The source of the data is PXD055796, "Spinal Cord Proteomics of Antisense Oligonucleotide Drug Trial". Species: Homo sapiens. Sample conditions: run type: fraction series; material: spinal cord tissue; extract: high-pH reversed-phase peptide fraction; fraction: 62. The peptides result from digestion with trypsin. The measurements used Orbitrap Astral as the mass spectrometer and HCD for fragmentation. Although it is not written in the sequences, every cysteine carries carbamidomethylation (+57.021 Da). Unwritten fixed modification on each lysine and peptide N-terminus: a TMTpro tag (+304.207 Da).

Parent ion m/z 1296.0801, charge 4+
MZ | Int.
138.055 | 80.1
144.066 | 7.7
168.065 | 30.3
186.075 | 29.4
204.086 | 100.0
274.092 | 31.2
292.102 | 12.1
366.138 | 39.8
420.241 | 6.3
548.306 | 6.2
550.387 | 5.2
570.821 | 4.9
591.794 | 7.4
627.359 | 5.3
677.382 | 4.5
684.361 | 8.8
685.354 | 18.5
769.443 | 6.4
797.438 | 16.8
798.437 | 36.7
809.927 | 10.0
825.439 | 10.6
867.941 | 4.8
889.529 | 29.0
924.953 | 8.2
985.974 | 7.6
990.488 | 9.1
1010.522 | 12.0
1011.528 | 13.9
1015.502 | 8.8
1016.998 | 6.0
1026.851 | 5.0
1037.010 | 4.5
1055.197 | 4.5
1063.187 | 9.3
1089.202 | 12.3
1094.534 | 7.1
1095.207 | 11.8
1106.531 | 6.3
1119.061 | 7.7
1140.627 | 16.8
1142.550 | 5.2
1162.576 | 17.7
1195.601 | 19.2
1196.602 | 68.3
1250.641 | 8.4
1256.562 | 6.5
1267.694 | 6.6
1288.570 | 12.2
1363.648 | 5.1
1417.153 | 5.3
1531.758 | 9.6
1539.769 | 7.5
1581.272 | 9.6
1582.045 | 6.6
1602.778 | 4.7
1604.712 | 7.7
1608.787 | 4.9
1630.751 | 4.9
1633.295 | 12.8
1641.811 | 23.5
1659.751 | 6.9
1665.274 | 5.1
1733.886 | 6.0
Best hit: DGSIVIHNLDYSDNGTFTCDVK carrying about 2102 Da of N-glycan of unsettled composition, taking the precursor as the M+1 isotope peak
Certainty: strong, 90%
Observed mass: 5180.291 Da
Peaks accounted for:
- y2, 550.39
- y4, 825.44
- b1, 420.24
- b4, 677.38
- b6, 889.53
- b8, 1140.63
- b8^2, 570.82
- b9^2, 627.36
- b12^2, 809.93
- b13, 1733.89
- b20-NH3^2, 1256.56
- HexNAc fragment, 138.06
- HexNAc fragment, 144.07
- HexNAc-2H2O, 168.07
- HexNAc-H2O, 186.08
- HexNAc, 204.09
- HexHexNAc, 366.14
- Y0^3, 1026.85
- Y1^3, 1094.53
- Y0^2, 1539.77